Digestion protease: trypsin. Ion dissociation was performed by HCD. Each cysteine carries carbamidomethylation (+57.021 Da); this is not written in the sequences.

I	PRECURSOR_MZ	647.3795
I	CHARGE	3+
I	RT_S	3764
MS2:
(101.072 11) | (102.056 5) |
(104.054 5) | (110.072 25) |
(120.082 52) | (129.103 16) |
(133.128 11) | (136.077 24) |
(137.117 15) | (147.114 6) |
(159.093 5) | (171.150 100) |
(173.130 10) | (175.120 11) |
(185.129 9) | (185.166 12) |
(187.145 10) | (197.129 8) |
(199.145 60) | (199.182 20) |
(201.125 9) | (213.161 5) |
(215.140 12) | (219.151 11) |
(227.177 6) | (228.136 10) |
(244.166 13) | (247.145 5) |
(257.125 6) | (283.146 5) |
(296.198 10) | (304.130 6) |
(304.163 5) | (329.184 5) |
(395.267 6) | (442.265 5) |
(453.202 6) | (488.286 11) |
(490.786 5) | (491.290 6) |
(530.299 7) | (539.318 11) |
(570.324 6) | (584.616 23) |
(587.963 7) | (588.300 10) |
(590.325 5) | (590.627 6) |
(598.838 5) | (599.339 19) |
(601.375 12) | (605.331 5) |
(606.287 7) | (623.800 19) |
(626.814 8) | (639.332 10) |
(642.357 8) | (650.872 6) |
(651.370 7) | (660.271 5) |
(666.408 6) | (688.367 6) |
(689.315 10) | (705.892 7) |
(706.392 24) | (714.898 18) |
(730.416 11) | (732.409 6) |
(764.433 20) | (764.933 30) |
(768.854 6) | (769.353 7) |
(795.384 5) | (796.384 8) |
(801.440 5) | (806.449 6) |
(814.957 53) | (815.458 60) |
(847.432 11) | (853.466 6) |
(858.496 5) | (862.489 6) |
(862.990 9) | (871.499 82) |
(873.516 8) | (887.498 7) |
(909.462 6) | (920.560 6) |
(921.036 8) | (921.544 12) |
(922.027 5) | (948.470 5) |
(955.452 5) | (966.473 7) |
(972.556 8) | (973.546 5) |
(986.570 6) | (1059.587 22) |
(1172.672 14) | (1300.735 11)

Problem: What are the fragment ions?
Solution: 175.120: y1 +R, 304.163: y2 +E, 488.286: y4 +AI, 601.375: y5 +L, 730.416: y6 +E, 972.556: y8 +NK, 1059.587: y9 +S, 530.299: y9^2+, 1172.672: y10 +L, 1300.735: y11 +Q, 650.872: y11^2+, 714.898: y12^2+ +Q, 764.433: y13^2+ +V, 814.957: y14^2+ +T, 871.499: y15^2+ +I, 921.036: y16^2+ +V, 199.145: b2 +VV, 642.357: y11-NH3^2+, 705.892: y12-H2O^2+, 706.392: y12-NH3^2+, 806.449: y14-NH3^2+, 862.489: y15-H2O^2+, 862.990: y15-NH3^2+, 395.267: b4-H2O, 171.150: a2, 173.130: internal TV-CO, 185.129: internal LA, 185.166: internal VI-CO, 187.145: internal IT-CO, 197.129: internal IT-H2O, 201.125: internal TV, 213.161: internal VI, 215.140: internal IT, 228.136: internal VQ, 257.125: internal QQ, 329.184: internal TVQ, 101.072: immonium Q, 102.056: immonium E, 651.370: y11^2+ iso1, 764.933: y13^2+ iso1, 815.458: y14^2+ iso1, 921.544: y16^2+ iso1

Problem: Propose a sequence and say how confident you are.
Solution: VVITVQQLSNKELAIER
Posterior probability: 0.99

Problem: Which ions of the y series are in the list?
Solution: y1, y2, y4, y5, y6, y8, y9, y10, y11, y12, y13, y14, y15 and y16.

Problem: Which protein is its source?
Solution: Rab GTPase-activating protein 1-like (RABGAP1L, Q5R372), residues 313 to 329.

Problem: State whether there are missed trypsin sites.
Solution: Yes, 1; the enzyme did not cut after K11.

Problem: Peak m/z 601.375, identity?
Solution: The signal at m/z 601.375 corresponds to y5, namely the last 5 residues (LAIER), charge 1+.